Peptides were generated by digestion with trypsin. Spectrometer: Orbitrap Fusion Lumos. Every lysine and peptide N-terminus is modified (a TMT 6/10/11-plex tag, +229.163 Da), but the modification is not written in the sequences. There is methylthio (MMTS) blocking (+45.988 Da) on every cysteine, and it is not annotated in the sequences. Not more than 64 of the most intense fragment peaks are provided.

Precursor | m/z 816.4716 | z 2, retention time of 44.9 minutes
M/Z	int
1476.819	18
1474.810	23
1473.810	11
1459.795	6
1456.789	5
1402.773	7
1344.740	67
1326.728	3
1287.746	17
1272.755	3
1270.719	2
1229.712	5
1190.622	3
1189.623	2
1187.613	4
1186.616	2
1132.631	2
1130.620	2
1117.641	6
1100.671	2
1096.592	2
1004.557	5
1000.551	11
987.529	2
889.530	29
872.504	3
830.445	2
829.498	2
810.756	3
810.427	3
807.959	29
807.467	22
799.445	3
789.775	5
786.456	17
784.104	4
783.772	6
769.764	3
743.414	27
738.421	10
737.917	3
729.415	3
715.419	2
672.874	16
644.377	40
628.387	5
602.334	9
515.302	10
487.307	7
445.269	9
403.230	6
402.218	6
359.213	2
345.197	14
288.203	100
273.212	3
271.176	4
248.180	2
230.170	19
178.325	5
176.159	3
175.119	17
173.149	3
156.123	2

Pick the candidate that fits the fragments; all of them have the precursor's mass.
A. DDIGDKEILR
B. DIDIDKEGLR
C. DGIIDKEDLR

Best fit: C

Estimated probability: 99%
Annotation: 288.203 -> y2, 1344.740 -> b8, 644.377 -> y9^2+, 889.530 -> y5, 807.959 -> precursor-NH3^2+, 743.414 -> b5, 807.467 -> precursor-H2O^2+, 230.170 -> cleaved tag, 175.119 -> y1, 1287.746 -> y9, 672.874 -> b8^2+, 345.197 -> b1, 515.302 -> b3, 602.334 -> int DKE, 445.269 -> y5^2+, 487.307 -> a3, 402.218 -> b2, 403.230 -> y3, 1117.641 -> y7, 628.387 -> b4, 1229.712 -> b7, 1004.557 -> y6, 271.176 -> y2-NH3, 729.415 -> b9^2+, 1326.728 -> b8-H2O, 872.504 -> y5-NH3, 987.529 -> y6-NH3, 1100.671 -> b6, 715.419 -> a5, 1270.719 -> y9-NH3